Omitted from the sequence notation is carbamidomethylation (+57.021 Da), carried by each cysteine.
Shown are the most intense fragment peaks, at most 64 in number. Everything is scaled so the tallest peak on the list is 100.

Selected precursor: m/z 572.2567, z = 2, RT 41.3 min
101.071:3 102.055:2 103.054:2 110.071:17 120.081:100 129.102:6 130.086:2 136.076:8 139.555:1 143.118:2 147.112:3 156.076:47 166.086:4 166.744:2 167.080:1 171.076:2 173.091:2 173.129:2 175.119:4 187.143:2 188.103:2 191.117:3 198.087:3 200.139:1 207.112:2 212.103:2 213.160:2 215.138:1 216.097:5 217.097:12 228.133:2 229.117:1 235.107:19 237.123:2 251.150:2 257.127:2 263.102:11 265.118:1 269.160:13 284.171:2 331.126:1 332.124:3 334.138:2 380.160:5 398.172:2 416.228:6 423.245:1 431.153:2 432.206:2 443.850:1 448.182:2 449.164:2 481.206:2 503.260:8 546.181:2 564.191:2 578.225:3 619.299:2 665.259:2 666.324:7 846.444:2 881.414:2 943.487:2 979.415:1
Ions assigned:
mz,ion
110.071,imm H
120.081,imm F
136.076,imm Y
156.076,y1
188.103,internal-NT-28
198.087,internal-NT-18
216.097,internal-NT
235.107,a2
237.123,internal-TY-28
251.150,y2-18
263.102,b2
265.118,internal-TY
269.160,y2
331.126,internal-DNT
380.160,internal-YSF-18
398.172,internal-YSF
416.228,y3
432.206,y7-18^2
503.260,y4
666.324,y5
881.414,y7
979.415,y8-17
Rank 1: FDNTYSFIH
Assignment confidence: secure
Could also be: nothing close
Modifications: none
Chemical formula: C54H70N12O16
Precursor error: -3.9 ppm
Intensity explained: 73%
Protein match: SEC14-like protein 2 (SEC14L2, O76054)
Location: 365-373

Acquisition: The sample was obtained from Homo sapiens. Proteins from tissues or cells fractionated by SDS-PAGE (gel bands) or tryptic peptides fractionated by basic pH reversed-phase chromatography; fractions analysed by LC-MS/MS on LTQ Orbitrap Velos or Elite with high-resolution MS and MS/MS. Experimental condition: clinical group: histologically normal; time: adult; material: liver; extract: basic reversed-phase peptide fractionation; method: basic reversed-phase fractionation, LTQ Orbitrap Velos; fraction: 11. Ions fragmented via HCD.